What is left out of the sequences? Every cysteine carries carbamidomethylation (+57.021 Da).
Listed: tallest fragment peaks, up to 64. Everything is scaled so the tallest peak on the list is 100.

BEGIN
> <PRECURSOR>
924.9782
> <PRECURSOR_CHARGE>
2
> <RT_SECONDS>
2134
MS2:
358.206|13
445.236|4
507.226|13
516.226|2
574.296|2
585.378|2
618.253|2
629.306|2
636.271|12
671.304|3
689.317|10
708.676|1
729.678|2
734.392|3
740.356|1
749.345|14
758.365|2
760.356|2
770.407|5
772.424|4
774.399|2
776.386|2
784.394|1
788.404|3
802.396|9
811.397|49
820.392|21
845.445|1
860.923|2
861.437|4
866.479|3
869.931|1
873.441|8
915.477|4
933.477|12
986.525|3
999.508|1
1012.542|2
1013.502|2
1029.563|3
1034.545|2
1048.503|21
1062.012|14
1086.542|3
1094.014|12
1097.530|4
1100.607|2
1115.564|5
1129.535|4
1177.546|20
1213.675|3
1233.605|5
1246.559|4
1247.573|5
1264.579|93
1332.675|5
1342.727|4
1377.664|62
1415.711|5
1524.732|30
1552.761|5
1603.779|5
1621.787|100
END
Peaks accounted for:
y4 507.226
y5 +E 636.271
y7 +AL 820.392
y8 +I 933.477
y9 +D 1048.503
y10 +E 1177.546
y11 +S 1264.579
y12 +I 1377.664
y13 +F 1524.732
y14 +P 1621.787
y14(2+) 811.397
y15(2+) +V 860.923
b5 585.378
b9 1029.563
b10 +A 1100.607
b12 +LE 1342.727
y5-18 618.253
y11-18 1246.559
y14-18 1603.779
y14-18(2+) 802.396
b9-17 1012.542
int. PFISED 689.317
y11-18 iso1 1247.573
Possible identities:
1. KVPFISEDIALECE[Methyl]GK 85%
2. something else 15%
Modified residues: methylation on E14
Elemental formula: C82H133N19O27S
Theoretical neutral mass: 1847.9339 Da
Precursor mass error: +4.3 ppm
From protein: Photosystem I reaction center subunit N, chloroplastic (PSAN, P49107)
Species: Arabidopsis thaliana
Observed mass: 1847.942 Da

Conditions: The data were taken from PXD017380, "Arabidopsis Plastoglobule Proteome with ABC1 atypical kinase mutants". Biological source: Arabidopsis thaliana. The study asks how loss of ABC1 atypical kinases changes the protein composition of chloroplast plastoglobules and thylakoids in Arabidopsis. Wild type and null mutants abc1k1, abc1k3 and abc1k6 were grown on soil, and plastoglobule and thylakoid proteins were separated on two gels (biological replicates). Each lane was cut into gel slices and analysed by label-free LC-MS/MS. The sample: strain: Col-0; time: 2.5 weeks growth; medium: soil, 16 hour photoperiod. Proteins were digested with trypsin. Run on Q Exactive.